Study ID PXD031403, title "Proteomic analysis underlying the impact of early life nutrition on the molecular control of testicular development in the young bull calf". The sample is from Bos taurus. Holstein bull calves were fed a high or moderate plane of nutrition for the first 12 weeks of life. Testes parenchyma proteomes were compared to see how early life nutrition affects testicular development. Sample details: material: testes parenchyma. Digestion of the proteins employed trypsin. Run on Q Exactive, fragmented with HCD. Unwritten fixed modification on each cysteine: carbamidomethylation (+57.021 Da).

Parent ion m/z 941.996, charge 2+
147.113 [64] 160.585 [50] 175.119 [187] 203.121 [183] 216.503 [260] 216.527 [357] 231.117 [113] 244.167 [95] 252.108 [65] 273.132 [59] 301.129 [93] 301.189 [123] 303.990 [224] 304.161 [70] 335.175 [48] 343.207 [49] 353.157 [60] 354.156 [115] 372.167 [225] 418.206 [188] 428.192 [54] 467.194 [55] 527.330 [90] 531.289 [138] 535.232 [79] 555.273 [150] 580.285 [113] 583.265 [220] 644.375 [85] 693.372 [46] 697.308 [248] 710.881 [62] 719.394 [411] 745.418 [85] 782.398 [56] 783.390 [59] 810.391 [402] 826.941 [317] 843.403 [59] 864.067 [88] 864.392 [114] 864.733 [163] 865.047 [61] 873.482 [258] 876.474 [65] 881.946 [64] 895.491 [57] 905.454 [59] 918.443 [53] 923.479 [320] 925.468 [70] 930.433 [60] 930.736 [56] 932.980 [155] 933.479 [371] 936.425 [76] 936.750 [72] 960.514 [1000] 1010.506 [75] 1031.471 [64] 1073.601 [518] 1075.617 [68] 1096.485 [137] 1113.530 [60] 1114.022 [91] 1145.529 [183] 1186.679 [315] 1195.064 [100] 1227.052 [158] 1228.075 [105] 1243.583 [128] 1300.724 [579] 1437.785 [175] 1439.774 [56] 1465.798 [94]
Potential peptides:
1) MVSQHNLISGATLINER: 0.99
Modifications: none | Molecular formula: C79H135N25O26S | Theoretical neutral mass: 1881.9731 Da | Matched intensity: 61% | Bonds covered: 14 of 16 | Organism: Bos taurus | Residues the ladder does not order: S3-Q4, G10-A11
Fragment assignments: 960.51 [y9], 1300.72 [y12], 1073.60 [y10], 719.39 [y13++], 810.39 [b7], 933.48 [precursor-NH3++], 923.48 [b8], 826.94 [y15++], 1186.68 [y11], 873.48 [y8], 697.31 [b6], 583.27 [b5], 418.21 [y3], 175.12 [y1], 203.12 [a2], 1437.79 [y13], 932.98 [precursor-H2O++], 555.27 [a5], 531.29 [y4], 231.12 [b2], 1465.80 [b14], 644.38 [y5], 745.42 [y6], 1010.51 [b9], 304.16 [y2], 252.11 [int(HN)], 876.47 [y16++], 710.88 [y13-NH3++], 353.16 [int(SQH)], 782.40 [a7], 428.19 [b4-H2O]